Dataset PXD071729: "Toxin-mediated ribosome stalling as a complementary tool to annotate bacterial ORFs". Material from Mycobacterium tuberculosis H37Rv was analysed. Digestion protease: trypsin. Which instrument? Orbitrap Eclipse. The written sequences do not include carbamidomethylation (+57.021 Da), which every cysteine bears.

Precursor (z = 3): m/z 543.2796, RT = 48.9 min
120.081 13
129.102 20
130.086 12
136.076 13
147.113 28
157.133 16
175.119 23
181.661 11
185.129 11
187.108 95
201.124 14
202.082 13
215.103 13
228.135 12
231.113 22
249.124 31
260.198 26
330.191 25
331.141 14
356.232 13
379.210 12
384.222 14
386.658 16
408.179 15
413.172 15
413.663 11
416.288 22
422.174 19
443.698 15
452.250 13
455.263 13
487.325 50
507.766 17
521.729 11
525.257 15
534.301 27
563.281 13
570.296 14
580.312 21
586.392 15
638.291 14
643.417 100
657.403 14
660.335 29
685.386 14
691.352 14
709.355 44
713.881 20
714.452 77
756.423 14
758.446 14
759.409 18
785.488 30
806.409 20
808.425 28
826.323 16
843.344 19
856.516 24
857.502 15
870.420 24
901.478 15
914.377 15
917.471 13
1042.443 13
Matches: {"SNM(ox)GHTQAAAGVAGVIK": "99%"}
PTMs: oxidation on M3
Formula: C67H114N22O23S
Monoisotopic mass: 1626.8148 Da
Precursor mass error: +1.3 ppm
Share of listed intensity explained: 42%
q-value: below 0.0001
Order not fixed by the main ion series: S1-N2, M3-Q7, G14-V15
Peak labels: 147.113 (y(1)) | 260.198 (y(2)) | 416.288 (y(4)) | 487.325 (y(5)) | 586.392 (y(6)) | 643.417 (y(7)) | 714.452 (y(8)) | 785.488 (y(9)) | 856.516 (y(10)) | 713.881 (y(15)^2) | 202.082 (b(2)) | 386.658 (b(7)^2) | 843.344 (b(8)) | 422.174 (b(8)^2) | 914.377 (b(9)) | 1042.443 (b(11)) | 521.729 (b(11)^2) | 129.102 (y(1)-H2O) | 130.086 (y(1)-NH3) | 826.323 (b(8)-NH3) | 413.172 (b(8)-H2O^2) | 413.663 (b(8)-NH3^2) | 228.135 (internal-AGV)
Probably mixed in: EFVEQYAAK, charge 2, m/z 542.77; its peaks: 452.250 (y(4)) | 580.312 (y(5)) | 709.355 (y(6)) | 808.425 (y(7))